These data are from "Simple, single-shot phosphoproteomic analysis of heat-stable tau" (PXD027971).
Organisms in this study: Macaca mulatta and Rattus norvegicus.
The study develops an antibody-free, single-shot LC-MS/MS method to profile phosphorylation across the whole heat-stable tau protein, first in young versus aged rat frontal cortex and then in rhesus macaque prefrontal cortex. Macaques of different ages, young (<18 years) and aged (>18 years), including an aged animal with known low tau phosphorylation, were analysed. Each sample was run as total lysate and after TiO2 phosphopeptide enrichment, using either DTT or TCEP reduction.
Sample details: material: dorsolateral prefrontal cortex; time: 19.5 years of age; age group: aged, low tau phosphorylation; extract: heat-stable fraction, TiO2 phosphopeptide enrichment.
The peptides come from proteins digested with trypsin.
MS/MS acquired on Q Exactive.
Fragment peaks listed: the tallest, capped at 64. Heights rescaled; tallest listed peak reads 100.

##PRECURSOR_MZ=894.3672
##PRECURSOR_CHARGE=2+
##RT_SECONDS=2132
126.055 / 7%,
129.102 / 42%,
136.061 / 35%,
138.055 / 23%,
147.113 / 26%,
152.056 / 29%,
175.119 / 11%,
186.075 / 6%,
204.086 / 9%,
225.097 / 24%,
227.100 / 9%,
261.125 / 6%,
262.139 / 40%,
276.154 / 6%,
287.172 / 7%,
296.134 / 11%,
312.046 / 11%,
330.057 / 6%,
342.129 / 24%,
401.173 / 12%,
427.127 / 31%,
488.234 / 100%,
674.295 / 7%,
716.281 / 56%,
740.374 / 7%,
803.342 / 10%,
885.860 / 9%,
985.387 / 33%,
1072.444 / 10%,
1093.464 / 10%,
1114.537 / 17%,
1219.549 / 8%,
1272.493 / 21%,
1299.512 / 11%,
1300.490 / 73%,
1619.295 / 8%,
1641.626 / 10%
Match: REDEGEPGDEGQ[Deamidated]PEDK
Assignment confidence: 90%
Theoretical neutral mass: 1786.7129 Da; Intensity explained: 63%; Bonds covered: 7 of 15; From protein: Transcription elongation factor A like 6 (TCEAL6, F6V1R2); Location: 48-63; Protein's organism: Macaca mulatta; Measured neutral mass: 1786.720 Da
Ions assigned: 129.102 y1-H2O | 147.113 y1 | 227.100 internal EP | 262.139 y2 | 342.129 internal PED | 401.173 b3 | 488.234 y4 | 674.295 y6 | 716.281 b6 | 803.342 y7 | 885.860 p-NH3 2+ | 985.387 b9 | 1072.444 y10 | 1272.493 a12 | 1300.490 b12 | 1641.626 b15